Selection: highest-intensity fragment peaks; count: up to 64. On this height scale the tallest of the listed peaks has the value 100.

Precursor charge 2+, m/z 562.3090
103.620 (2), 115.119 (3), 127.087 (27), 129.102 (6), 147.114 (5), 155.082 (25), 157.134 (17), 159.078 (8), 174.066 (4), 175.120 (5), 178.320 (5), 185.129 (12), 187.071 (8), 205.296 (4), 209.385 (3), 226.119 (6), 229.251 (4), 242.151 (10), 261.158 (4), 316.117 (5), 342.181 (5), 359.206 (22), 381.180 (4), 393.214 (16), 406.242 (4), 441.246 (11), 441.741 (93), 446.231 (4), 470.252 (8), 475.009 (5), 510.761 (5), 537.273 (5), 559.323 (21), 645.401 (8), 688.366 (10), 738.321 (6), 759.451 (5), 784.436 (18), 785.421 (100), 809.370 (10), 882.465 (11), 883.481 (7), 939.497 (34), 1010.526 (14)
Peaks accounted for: y1 175.120, y3 359.206, y5 559.323, y6 688.366, y7 785.421, y7++ 393.214, y8 882.465, y8++ 441.741, y9 939.497, y9++ 470.252, y10 1010.526, b2 185.129, b3 242.151, y3-NH3 342.181, a2 157.134, internal-GP-CO 127.087, internal-GP 155.082, internal-AGP 226.119, internal-GPPQ[Deamidated] 381.180
Sequence: LAGPPQ[Deamidated]SLPSR
How sure: 99%
Mods: deamidation on Q6 | Molecular formula: C49H82N14O16 | Intensity explained: 75% | Protein match: TATA box-binding protein-associated factor RNA polymerase I subunit C (TAF1C, Q15572) | Organism: Homo sapiens | Measured neutral mass: 1122.603 Da | Residues the ladder does not order: S7-L8, P9-S10

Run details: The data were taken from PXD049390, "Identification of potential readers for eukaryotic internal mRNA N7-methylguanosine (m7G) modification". The sample originates from Homo sapiens. Sample details: strain: HepG2; material: cell lysate; extract: biotinylated RNA probe streptavidin pull-down; fraction: gel band 03. The digestion used trypsin. The data come from Orbitrap Fusion Lumos.